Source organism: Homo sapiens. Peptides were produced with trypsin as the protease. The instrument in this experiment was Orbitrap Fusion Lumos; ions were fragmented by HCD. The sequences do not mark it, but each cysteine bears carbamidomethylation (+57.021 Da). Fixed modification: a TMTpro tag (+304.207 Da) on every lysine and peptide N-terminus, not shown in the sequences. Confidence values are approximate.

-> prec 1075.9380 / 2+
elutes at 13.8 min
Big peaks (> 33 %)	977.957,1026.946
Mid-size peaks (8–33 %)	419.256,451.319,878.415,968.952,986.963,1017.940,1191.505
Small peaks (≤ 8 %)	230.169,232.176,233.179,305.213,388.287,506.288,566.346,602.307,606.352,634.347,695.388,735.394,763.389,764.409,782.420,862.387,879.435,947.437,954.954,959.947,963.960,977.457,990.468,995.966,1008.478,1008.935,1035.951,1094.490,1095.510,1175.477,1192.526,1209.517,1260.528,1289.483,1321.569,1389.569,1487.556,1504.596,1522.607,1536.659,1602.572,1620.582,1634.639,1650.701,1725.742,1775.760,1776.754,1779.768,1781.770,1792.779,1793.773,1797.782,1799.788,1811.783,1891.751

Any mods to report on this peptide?
Yes, it has phosphorylation on S6 and phosphorylation on S9.

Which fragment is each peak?
305.213: tag ion
419.256: b1
451.319: y1
506.288: b2
566.346: y2
606.352: a3
634.347: b3
695.388: y3
735.394: a4
763.389: b4
764.409: y4-H3PO4
862.387: y4
878.415: b5
879.435: y5-H3PO4
947.437: b6-H3PO4
1008.478: y6-H3PO4
1026.946: p-H3PO4(2+)
1175.477: y7-H3PO4
1191.505: b8-H3PO4
1289.483: b8
1487.556: b10-H3PO4
1602.572: b11-H3PO4
1634.639: y11-H3PO4

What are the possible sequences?
NSQEDS(ph)EDS(ph)EDK
Confidence in the match: 99%
Alternative assignments: none close